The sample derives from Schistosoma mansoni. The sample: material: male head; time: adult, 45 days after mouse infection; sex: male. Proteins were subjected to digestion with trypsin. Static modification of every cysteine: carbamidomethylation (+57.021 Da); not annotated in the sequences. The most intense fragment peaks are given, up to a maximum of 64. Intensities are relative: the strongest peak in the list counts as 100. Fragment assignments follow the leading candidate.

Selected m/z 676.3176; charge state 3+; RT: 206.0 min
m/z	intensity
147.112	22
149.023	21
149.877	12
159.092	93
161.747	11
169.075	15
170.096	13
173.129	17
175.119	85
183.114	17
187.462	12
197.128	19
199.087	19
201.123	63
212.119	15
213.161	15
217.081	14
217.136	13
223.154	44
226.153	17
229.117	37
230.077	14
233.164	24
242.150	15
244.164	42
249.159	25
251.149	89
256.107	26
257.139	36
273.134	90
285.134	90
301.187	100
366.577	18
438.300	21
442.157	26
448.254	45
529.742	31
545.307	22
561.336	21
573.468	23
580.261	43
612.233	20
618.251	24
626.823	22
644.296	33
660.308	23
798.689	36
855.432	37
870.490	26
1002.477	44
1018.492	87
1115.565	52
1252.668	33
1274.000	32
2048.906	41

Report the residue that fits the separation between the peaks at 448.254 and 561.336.
For a gap of 113.082, the match is leucine or isoleucine (L/I), with residue mass 113.084.

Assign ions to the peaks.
{"301.187": "y3", "159.092": "immonium W", "273.134": "a2", "1115.565": "y9", "448.254": "y4", "1002.477": "y8", "244.164": "y2", "442.157": "YDY internal", "147.112": "y1", "626.823": "y10++", "561.336": "y5", "226.153": "y2-H2O"}

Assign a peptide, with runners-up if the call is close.
NWDDMIHLYDYIFGPK
Certainty: confident

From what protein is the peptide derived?
Actin-related protein 2 (A0A3Q0KJR3), residues 83 to 98; the same sequence is also encoded elsewhere (other genes: 1).

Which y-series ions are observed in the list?
y1, y2, y3, y4, y5, y8, y9 and y10.